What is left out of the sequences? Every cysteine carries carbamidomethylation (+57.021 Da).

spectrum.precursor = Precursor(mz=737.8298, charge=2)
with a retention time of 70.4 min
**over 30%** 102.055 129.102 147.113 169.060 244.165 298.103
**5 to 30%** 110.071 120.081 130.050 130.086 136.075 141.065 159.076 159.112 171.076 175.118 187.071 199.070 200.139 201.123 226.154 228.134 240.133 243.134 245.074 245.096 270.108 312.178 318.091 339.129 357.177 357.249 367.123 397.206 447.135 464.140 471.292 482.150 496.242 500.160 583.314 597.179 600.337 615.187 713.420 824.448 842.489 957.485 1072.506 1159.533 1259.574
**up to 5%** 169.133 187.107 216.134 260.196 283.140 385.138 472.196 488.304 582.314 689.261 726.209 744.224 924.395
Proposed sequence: EGESDDEIENLPK
Conf.: near certain
PTMs: none; Calculated monoisotopic mass: 1473.6471 Da; Mass error: -1.4 ppm; Matched intensity: 69%; Backbone bonds with an ion: 10 of 12; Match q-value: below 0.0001
Peak annotations: 147.113 (y1) | 244.165 (y2) | 357.249 (y3) | 471.292 (y4) | 600.337 (y5) | 713.420 (y6) | 957.485 (y8) | 1072.506 (y9) | 1159.533 (y10) | 187.071 (b2) | 129.102 (y1-18) | 130.086 (y1-17) | 226.154 (y2-18) | 583.314 (y5-17) | 824.448 (y7-18) | 169.060 (b2-18) | 298.103 (b3-18) | 385.138 (b4-18) | 500.160 (b5-18) | 615.187 (b6-18) | 744.224 (b7-18) | 102.055 (a1) | 159.076 (a2) | 200.139 (int(NL-28)) | 228.134 (int(NL)) | 243.134 (int(EI)) | 245.074 (int(DE)) | 318.091 (int(SDD)) | 357.177 (int(IEN)) | 447.135 (int(ESDD))

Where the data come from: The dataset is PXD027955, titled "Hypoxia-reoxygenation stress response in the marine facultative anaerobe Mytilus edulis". Organism: Mytilus edulis. The sample: material: digestive gland mitochondria; extract: phosphoprotein enrichment; treatment: normoxic control. Digestion enzyme: trypsin. The instrument was Q Exactive.